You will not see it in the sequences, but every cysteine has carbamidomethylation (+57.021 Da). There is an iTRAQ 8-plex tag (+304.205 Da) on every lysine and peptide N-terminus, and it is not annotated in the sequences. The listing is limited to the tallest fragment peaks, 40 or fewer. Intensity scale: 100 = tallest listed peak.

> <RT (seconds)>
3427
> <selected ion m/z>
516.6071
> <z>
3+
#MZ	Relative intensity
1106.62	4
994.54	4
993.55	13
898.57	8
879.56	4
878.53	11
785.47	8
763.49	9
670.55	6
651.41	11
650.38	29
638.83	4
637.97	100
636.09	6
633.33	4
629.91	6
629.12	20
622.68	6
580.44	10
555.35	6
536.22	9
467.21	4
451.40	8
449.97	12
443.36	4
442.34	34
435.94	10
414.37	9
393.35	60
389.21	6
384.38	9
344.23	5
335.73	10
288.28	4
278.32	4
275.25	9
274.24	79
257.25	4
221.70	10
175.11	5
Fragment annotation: 175.11 is y1 +R, 274.24 is y2 +V, 389.21 is y3 +D, 536.22 is y4 +F, 650.38 is y5 +N, 763.49 is y6 +I, 878.53 is y7 +D, 993.55 is y8 +D, 1106.62 is y9 +L, 442.34 is b1 +H, 221.70 is b1²⁺, 555.35 is b2 +L, 278.32 is b2²⁺, 670.55 is b3 +D, 335.73 is b3²⁺, 785.47 is b4 +D, 393.35 is b4²⁺, 898.57 is b5 +I, 449.97 is b5²⁺, 580.44 is b7²⁺ +NF, 637.97 is b8²⁺ +D, 257.25 is y2-NH3, 633.33 is y5-NH3, 384.38 is b4-H2O²⁺, 629.12 is b8-H2O²⁺, 414.37 is a1, 443.36 is b1 M+1, 651.41 is y5 M+1, 879.56 is y7 M+1
Proposed peptide: HLDDINFDVR
Confidence in the match: 99%
Other contenders: n/a
Formula: C61[13C]7H106N19[15N]O21 | Cleavages seen: 9 of 9 | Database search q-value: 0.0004 | Stretches of unproven order: none

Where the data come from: Species sampled: Rattus rattus. The digest was prepared with trypsin. The mass spectrometer used was LTQ Orbitrap Velos, with CID as the fragmentation method. Low-resolution MS/MS; allow 0.5 m/z on fragment masses.